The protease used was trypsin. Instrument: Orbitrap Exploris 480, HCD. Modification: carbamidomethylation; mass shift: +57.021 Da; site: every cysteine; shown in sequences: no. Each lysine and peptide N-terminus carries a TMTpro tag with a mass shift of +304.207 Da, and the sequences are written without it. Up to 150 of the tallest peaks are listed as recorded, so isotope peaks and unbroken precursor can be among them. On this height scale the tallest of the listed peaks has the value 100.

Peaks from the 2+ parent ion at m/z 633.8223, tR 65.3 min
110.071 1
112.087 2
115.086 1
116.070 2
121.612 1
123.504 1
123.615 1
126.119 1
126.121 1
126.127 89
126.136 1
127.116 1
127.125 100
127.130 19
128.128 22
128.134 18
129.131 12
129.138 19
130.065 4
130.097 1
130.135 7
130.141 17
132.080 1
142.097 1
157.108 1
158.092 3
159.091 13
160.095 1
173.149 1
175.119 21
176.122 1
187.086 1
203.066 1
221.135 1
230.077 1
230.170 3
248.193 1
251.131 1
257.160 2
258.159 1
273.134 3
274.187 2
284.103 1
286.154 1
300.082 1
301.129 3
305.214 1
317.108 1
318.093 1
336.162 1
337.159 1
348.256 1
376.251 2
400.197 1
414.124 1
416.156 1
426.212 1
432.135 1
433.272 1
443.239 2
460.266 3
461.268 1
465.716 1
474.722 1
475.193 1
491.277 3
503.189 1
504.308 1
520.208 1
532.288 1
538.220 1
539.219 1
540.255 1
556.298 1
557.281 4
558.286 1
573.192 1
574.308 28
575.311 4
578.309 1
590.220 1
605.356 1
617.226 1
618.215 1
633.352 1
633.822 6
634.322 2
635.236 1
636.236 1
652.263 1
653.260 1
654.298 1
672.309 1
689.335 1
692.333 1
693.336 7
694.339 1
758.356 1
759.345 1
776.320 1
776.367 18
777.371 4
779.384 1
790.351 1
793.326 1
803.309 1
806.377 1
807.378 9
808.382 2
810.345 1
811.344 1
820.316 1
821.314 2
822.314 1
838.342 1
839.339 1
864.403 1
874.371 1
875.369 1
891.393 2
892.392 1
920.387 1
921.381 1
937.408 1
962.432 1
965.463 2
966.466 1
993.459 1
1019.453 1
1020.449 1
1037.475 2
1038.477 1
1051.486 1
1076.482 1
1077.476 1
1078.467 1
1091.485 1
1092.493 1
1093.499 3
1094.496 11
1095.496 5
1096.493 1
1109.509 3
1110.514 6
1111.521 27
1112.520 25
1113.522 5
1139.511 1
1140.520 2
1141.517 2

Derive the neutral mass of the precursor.
1265.630 Da, obtained as 2 × (m/z − 1.00728).

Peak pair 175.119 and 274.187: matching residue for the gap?
The gap equals 99.068 and corresponds to valine (V), which has a residue mass of 99.068.

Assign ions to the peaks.
175.119 -> y1 | 274.187 -> y2 | 460.266 -> y3 | 574.308 -> y4 | 689.335 -> y5 | 776.367 -> y6 | 891.393 -> y7 | 376.251 -> b1 | 491.277 -> b2 | 578.309 -> b3 | 693.336 -> b4 | 807.378 -> b5 | 993.459 -> b6 | 157.108 -> y1-H2O | 158.092 -> y1-NH3 | 257.160 -> y2-NH3 | 443.239 -> y3-NH3 | 556.298 -> y4-H2O | 557.281 -> y4-NH3 | 672.309 -> y5-NH3 | 336.162 -> y5-H2O(2+) | 758.356 -> y6-H2O | 759.345 -> y6-NH3 | 874.371 -> y7-NH3 | 790.351 -> b5-NH3 | 348.256 -> a1 | 779.384 -> a5 | 965.463 -> a6 | 633.822 -> precursor(2+) | 203.066 -> internal DS | 230.077 -> internal DN | 258.159 -> internal WV-CO | 273.134 -> internal NW-CO | 286.154 -> internal WV | 300.082 -> internal DSD-H2O | 301.129 -> internal NW | 317.108 -> internal SDN | 318.093 -> internal DSD | 400.197 -> internal NWV | 416.156 -> internal DNW | 432.135 -> internal DSDN | 503.189 -> internal SDNW | 112.087 -> immonium R-NH3 | 159.091 -> immonium W | 305.214 -> whole tag | 126.119 -> reporter ion | 126.121 -> reporter ion | 126.127 -> reporter ion | 126.136 -> reporter ion | 127.125 -> reporter ion | 127.130 -> reporter ion | 128.128 -> reporter ion | 128.134 -> reporter ion | 129.131 -> reporter ion | 129.138 -> reporter ion | 130.135 -> reporter ion | 130.141 -> reporter ion | 160.095 -> immonium W M+1 | 176.122 -> y1 M+1 | 461.268 -> y3 M+1 | 558.286 -> y4-NH3 M+1 | 575.311 -> y4 M+1 | 634.322 -> precursor(2+) M+1 | 694.339 -> b4 M+1 | 777.371 -> y6 M+1 | 808.382 -> b5 M+1 | 875.369 -> y7-NH3 M+1 | 892.392 -> y7 M+1 | 966.466 -> a6 M+1

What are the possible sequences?
ADSDNWVR [very high, 99%]

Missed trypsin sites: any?
No site was missed.

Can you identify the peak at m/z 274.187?
For m/z 274.187, the assignment is y2: the last 2 residues (VR), charge 1+.

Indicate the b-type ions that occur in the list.
b1, b2, b3, b4, b5 and b6.

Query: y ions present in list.
y1, y2, y3, y4, y5, y6 and y7.